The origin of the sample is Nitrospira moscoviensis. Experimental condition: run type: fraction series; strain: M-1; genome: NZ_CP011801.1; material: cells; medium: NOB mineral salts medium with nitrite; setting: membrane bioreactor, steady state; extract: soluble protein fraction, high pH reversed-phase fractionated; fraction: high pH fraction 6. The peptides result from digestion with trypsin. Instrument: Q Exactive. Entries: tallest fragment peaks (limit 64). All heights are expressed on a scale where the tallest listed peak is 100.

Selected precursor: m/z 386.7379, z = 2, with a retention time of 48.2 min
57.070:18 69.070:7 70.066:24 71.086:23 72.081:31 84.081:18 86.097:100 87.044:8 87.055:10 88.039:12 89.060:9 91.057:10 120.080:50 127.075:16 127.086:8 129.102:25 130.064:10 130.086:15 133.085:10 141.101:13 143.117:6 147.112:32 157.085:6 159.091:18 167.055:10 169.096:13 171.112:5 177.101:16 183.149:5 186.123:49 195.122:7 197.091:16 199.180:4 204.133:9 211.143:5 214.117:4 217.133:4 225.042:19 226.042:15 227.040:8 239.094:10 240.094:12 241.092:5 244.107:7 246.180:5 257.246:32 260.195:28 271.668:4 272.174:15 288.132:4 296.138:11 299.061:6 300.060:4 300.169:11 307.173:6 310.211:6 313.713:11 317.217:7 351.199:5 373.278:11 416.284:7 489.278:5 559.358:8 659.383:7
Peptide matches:
1. IGIGWVK - 0.95
PTMs: none | Precursor error: -4.0 ppm | Explained intensity: 30% | Bond coverage: 5 of 6 | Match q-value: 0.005 | Observed mass: 771.461 Da
Peaks accounted for: imm(V) (72.08) | imm(K-NH3) (84.08) | imm(L/I) (86.10) | y1-H2O (129.10) | y1-NH3 (130.09) | a2 (143.12) | y1 (147.11) | imm(W) (159.09) | b2 (171.11) | y2 (246.18) | y4 (489.28) | y6 (659.38)